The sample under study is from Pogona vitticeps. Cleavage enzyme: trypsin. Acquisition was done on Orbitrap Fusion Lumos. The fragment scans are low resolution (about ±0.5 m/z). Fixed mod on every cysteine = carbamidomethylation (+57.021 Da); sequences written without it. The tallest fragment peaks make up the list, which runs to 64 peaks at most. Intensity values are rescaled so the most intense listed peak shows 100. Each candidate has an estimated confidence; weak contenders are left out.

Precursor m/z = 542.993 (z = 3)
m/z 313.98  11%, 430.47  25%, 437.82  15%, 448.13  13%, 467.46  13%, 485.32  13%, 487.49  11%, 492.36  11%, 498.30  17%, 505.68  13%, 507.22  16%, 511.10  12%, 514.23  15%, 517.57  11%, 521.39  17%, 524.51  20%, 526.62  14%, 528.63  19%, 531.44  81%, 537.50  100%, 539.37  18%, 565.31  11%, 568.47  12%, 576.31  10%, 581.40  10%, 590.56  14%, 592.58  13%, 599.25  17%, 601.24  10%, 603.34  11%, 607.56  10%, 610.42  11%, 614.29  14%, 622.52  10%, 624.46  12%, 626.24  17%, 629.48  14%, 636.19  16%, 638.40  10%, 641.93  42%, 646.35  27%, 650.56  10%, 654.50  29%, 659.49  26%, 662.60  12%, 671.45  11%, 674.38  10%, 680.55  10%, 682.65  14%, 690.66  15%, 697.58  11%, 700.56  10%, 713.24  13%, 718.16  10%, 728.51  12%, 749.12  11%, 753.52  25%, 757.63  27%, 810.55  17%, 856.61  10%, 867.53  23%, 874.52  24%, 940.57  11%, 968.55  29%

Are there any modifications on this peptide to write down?
Nope.

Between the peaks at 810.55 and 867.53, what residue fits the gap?
The gap comes to 56.98. The residue that fits is glycine (G), residue mass 57.02.

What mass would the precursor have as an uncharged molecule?
Neutral mass = 3 × (m/z − 1.00728) = 1625.957 Da.

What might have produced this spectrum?
LGDRVLVGGTKTGVVR [99%]

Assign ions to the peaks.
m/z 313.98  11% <unknown>, 430.47  25% <y4>, 437.82  15% <y9++>, 448.13  13% <unknown>, 467.46  13% <unknown>, 485.32  13% <unknown>, 487.49  11% <y10++>, 492.36  11% <unknown>, 498.30  17% <unknown>, 505.68  13% <unknown>, 507.22  16% <unknown>, 511.10  12% <unknown>, 514.23  15% <unknown>, 517.57  11% <unknown>, 521.39  17% <unknown>, 524.51  20% <unknown>, 526.62  14% <unknown>, 528.63  19% <unknown>, 531.44  81% <y5>, 537.50  100% <unknown>, 539.37  18% <unknown>, 565.31  11% <unknown>, 568.47  12% <unknown>, 576.31  10% <unknown>, 581.40  10% <unknown>, 590.56  14% <unknown>, 592.58  13% <unknown>, 599.25  17% <unknown>, 601.24  10% <unknown>, 603.34  11% <unknown>, 607.56  10% <unknown>, 610.42  11% <unknown>, 614.29  14% <unknown>, 622.52  10% <unknown>, 624.46  12% <unknown>, 626.24  17% <unknown>, 629.48  14% <unknown>, 636.19  16% <unknown>, 638.40  10% <unknown>, 641.93  42% <unknown>, 646.35  27% <unknown>, 650.56  10% <unknown>, 654.50  29% <b6>, 659.49  26% <y6>, 662.60  12% <unknown>, 671.45  11% <y13++>, 674.38  10% <unknown>, 680.55  10% <unknown>, 682.65  14% <unknown>, 690.66  15% <unknown>, 697.58  11% <unknown>, 700.56  10% <unknown>, 713.24  13% <unknown>, 718.16  10% <unknown>, 728.51  12% <unknown>, 749.12  11% <unknown>, 753.52  25% <b7>, 757.63  27% <y15++>, 810.55  17% <b8>, 856.61  10% <unknown>, 867.53  23% <b9>, 874.52  24% <y9>, 940.57  11% <unknown>, 968.55  29% <b10>

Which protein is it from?
CAP-Gly domain-containing linker protein 2 isoform X1 (CLIP2, A0A6J0U9D1), residues 217 to 232.

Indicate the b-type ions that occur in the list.
b6, b7, b8, b9 and b10.

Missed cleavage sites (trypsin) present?
Cleavage was missed after R4 and K11, for a total of 2.